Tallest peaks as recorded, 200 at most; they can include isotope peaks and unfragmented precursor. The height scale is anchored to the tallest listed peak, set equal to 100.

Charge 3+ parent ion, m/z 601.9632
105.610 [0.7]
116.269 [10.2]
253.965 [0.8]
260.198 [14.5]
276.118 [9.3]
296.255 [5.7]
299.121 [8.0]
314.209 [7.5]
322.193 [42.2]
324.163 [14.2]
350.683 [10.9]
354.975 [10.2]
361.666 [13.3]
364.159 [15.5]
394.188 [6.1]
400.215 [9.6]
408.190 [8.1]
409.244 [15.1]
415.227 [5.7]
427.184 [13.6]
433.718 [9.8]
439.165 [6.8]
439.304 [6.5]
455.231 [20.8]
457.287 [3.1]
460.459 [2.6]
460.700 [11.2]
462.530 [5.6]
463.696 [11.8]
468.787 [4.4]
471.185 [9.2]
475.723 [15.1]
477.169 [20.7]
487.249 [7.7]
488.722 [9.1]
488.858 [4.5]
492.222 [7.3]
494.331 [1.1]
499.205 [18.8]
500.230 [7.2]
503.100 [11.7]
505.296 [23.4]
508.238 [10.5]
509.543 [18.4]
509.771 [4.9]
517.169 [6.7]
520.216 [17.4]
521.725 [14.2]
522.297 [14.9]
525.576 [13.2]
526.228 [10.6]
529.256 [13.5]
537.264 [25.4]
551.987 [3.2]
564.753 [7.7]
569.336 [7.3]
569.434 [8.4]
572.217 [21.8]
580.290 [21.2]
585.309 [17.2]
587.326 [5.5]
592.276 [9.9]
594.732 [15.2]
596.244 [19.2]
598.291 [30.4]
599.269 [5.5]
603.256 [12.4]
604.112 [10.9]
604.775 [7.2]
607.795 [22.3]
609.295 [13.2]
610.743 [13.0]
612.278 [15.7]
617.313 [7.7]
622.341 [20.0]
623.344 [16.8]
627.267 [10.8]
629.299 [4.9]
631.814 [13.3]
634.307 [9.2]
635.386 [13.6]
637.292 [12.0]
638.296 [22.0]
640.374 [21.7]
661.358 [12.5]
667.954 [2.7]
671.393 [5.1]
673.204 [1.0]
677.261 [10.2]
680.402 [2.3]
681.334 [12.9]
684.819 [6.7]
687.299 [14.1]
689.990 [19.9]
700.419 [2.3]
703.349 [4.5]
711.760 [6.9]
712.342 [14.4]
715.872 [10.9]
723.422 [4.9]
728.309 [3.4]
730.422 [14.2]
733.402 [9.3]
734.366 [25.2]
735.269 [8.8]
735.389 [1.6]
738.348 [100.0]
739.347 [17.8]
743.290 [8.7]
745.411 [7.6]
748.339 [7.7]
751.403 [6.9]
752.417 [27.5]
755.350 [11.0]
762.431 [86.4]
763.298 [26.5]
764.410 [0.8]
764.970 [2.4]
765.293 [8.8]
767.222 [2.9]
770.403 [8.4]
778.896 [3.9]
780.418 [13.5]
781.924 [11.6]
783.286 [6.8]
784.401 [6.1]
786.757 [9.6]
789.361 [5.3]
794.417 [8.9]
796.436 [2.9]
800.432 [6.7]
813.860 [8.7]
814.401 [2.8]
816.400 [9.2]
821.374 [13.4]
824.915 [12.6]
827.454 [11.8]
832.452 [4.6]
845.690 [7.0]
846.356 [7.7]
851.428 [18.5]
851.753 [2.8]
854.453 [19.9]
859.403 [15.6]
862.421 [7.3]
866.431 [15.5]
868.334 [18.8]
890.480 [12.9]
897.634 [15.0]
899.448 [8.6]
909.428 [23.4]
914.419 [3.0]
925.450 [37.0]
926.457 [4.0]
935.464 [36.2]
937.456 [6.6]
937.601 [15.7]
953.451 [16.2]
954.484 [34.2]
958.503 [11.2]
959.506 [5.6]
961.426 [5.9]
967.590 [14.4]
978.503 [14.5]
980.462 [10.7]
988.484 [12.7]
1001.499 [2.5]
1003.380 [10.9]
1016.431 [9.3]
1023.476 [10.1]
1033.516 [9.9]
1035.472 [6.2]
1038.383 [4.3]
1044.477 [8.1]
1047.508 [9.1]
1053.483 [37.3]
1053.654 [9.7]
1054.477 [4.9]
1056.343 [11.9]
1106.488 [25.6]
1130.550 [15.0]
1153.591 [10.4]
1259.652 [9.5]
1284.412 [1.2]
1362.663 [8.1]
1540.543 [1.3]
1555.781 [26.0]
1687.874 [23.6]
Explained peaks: 322.193 = y2, 637.292 = y5, 738.348 = y6, 851.428 = y7, 1053.483 = y9, 522.297 = b5, 751.403 = b7, 866.431 = b8, 433.718 = b8^2+, 953.451 = b9, 1035.472 = y9-H2O, 733.402 = b7-H2O, 935.464 = b9-H2O, 739.347 = y6 isotope, 1054.477 = y9 isotope
Hits:
1. LHLGTTQN[+0.9840]SLTEADFR (confidence 75%)
2. none of these (confidence 25%)

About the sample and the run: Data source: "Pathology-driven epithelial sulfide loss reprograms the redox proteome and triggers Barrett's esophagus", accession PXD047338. Sample: Homo sapiens. Biopsies lysed in HEN buffer with NBF-Cl; persulfidated proteins enriched (dimedone-based switch) or total proteome after methanol/chloroform precipitation; trypsin digestion, HLB desalting; nanoLC C18 gradient, timsTOF Pro 2 PASEF DDA; PEAKS Online. The sample: material: esophageal biopsy. Digestion was done with trypsin. Spectra from timsTOF Pro 2.